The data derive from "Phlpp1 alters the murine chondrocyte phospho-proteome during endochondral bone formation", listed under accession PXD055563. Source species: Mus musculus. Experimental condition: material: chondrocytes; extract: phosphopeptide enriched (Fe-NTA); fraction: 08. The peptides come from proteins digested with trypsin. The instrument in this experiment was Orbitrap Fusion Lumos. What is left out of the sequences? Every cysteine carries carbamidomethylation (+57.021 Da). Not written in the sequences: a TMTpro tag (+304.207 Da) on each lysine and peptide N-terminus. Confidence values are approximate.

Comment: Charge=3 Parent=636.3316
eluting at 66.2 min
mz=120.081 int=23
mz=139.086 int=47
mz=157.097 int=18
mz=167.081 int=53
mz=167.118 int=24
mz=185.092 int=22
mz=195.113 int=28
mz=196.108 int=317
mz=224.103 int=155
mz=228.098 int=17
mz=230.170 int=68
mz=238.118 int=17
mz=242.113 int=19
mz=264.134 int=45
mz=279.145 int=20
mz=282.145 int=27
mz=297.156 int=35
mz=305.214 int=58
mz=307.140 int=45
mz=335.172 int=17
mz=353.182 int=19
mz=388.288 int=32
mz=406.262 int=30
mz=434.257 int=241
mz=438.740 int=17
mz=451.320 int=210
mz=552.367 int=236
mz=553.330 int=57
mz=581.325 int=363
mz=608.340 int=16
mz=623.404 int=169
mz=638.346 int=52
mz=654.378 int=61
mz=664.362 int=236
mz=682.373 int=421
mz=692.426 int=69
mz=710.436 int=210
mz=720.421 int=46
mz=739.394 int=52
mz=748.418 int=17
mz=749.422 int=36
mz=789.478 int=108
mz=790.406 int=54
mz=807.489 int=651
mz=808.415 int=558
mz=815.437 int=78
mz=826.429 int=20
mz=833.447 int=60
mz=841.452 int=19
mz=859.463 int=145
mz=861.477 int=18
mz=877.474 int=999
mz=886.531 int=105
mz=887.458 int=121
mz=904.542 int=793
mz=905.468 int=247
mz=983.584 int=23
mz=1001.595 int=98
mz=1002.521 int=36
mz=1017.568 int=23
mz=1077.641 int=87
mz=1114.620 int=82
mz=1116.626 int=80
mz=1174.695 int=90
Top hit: EFTGS(ph)PPPSATK, probability 0.99
Modifications: phosphorylation on S5; Formula: C70[13C]14H134N15[15N]4O28P; Calculated monoisotopic mass: 1905.9734 Da; Explained intensity: 65%; From protein: TBC1 domain family member 5 (Tbc1d5, Q80XQ2); Residues: 574-585; Organism: Mus musculus; Precursor neutral mass: 1905.973 Da
Marked peaks: y1+ = 451.320; y2+ = 552.367; y3+ = 623.404; y4+ = 710.436; y5+ = 807.489; y6+ = 904.542; y7+ = 1001.595; b1+ = 434.257; b2+ = 581.325; b3+ = 682.373; b4+ = 739.394; y4-H2O+ = 692.426; y5-H2O+ = 789.478; y6-H2O+ = 886.531; y7-H2O+ = 983.584; b3-H2O+ = 664.362; b5-H3PO4+ = 808.415; b6-H3PO4+ = 905.468; b7-H3PO4+ = 1002.521; a1+ = 406.262; a2+ = 553.330; a3+ = 654.378; int. PS-CO = 157.097; int. PS-H2O = 167.081; int. PP-CO = 167.118; int. PS = 185.092; int. PP = 195.113; int. PPS-H2O = 264.134; int. PPS = 282.145; int. PPSA = 353.182; imm. F = 120.081; whole tag = 305.214